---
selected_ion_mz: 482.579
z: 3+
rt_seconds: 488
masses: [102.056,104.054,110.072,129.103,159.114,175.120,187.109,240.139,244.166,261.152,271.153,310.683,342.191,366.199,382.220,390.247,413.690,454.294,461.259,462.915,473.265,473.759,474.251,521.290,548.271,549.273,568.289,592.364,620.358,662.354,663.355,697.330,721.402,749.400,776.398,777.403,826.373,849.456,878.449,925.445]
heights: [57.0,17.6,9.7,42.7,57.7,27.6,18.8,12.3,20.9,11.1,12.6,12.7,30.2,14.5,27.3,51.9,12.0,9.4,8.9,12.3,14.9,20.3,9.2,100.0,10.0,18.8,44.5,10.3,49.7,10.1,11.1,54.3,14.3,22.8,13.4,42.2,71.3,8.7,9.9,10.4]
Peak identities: y(4) 521.290 | b(7) 826.373 | E immonium 102.056 | b(6) 697.330 | y(3) 390.247 | y(5) 620.358 | b(5) 568.289 | b(3) 342.191 | y(1) 175.120 | y(6) 749.400 | M immonium 104.054 | y(6)-H2O^2 366.199 | y(5)^2 310.683 | b(2) 271.153 | b(7)^2 413.690 | y(4)^2 261.152 | b(8) 925.445 | y(7) 878.449
ID: NRAPEEEVMSKR - 0.99
Mods: none
Molecular formula: C58H100N20O21S
Matched intensity: 60%
Bonds covered: 8 of 11
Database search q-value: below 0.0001
Protein: Sulfur carrier protein FdhD (fdhD, A0A8S0W2J8)
Neutral mass: 1444.715 Da
Order not shown by the fragments: N1-R2, P4-E5, S10-K11

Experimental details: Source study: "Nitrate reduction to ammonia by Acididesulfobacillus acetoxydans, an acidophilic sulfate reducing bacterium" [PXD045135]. Source organism: Acididesulfobacillus acetoxydans. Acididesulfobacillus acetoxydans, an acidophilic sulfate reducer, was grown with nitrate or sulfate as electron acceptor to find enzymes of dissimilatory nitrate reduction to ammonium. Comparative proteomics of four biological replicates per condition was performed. Experimental condition: strain: DSM 29876; material: cells; medium: anoxic basal medium with glycerol and yeast extract; time: mid-exponential phase; treatment: sulfate as electron acceptor (20 mM sulfate). Proteins were digested with trypsin. Instrument and fragmentation method: Orbitrap Exploris 480, HCD.